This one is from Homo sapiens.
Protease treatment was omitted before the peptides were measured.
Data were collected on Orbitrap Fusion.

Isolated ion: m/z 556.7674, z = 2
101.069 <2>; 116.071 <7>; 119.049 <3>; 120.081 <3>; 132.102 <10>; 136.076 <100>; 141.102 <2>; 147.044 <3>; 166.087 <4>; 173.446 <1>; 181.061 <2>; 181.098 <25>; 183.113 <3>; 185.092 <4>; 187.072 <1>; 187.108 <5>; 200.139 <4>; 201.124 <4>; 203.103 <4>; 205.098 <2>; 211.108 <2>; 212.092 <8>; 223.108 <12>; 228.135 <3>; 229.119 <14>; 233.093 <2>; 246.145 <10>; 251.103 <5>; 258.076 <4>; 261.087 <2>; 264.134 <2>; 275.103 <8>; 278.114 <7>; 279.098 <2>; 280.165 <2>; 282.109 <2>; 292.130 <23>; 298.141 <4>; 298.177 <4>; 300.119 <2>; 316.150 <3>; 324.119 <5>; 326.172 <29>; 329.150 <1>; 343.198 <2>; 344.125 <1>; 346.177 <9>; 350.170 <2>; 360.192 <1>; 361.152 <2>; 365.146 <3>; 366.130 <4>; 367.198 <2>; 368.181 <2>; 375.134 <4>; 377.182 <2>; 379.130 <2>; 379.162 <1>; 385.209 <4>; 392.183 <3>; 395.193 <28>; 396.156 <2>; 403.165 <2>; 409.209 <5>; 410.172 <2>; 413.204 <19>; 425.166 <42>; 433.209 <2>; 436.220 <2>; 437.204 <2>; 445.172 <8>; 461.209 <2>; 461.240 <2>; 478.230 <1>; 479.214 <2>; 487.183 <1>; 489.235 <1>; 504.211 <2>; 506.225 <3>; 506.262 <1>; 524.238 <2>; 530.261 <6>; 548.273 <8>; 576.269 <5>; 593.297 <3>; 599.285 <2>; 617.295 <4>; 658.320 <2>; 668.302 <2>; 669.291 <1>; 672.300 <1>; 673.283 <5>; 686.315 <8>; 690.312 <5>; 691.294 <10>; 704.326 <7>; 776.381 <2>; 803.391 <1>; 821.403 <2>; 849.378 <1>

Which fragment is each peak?
y1 (132.102); Imm-Y (136.076); y2-H2O (228.135); y2-NH3 (229.119); y2 (246.145); a2 (264.134); b2-NH3 (275.103); b2 (292.130); internal DLS-H2O (298.141); internal DLS (316.150); internal PDL (326.172); internal SYN (365.146); y3-NH3 (392.183); y3 (409.209); internal PDLS (413.204); y4-H2O (478.230); y4-NH3 (479.214); b4-NH3 (487.183); b4 (504.211); internal PDLSY (576.269); b5-H2O (599.285); b5 (617.295); b6-H2O (686.315); internal PDLSYN (690.312); b6 (704.326); y7-H2O (803.391); y7 (821.403); b7-H2O (849.378)

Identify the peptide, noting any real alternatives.
YQPDLSYNL
Probability: 99%

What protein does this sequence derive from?
Intraflagellar transport protein 70B (IFT70B, Q8N4P2), residues 186 to 194 (not unique: other genes encoding it, 1).